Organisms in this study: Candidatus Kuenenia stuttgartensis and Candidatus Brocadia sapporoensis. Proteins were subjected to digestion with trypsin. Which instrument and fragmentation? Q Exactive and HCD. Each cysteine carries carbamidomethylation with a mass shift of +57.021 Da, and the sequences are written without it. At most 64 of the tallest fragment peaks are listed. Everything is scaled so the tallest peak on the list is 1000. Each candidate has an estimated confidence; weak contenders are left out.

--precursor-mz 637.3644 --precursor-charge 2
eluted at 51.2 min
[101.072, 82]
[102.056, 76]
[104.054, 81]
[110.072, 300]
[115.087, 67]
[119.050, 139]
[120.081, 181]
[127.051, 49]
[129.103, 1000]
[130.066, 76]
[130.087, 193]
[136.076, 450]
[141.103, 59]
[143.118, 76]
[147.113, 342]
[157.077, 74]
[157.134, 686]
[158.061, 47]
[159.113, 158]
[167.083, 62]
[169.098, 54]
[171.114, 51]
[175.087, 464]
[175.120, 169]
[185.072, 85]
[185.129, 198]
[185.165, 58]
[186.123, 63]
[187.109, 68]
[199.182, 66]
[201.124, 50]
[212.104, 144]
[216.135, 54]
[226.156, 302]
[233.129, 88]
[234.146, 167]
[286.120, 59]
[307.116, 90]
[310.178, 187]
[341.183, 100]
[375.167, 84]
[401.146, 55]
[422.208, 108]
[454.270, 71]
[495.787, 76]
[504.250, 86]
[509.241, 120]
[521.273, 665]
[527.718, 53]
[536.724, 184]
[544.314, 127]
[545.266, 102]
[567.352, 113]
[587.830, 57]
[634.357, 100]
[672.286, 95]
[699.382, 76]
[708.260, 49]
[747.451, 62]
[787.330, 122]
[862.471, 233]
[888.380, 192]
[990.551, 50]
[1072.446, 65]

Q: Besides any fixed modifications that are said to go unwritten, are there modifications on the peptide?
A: Nope.

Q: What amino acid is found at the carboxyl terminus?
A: K, that is, lysine.

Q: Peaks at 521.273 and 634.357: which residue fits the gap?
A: The gap equals 113.084 and corresponds to leucine or isoleucine (L/I), which has a residue mass of 113.084.

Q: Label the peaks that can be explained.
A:
m/z 129.10: y1-H2O
m/z 130.09: y1-NH3
m/z 136.08: Imm-Y
m/z 147.11: y1
m/z 159.11: a2
m/z 169.10: b2-H2O
m/z 187.11: b2
m/z 310.18: y2
m/z 341.18: internal PKD
m/z 375.17: internal PNY
m/z 454.27: internal PKDI
m/z 495.79: y8(2+)
m/z 504.25: y4-NH3
m/z 521.27: y4
m/z 544.31: y9(2+)
m/z 567.35: internal PKDII
m/z 587.83: y10(2+)
m/z 634.36: y5
m/z 862.47: y7

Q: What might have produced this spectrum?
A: VSPKDIIPNYK (0.99)

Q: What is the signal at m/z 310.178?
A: The ion y2 accounts for m/z 310.178: the last 2 residues (YK), charge 1+.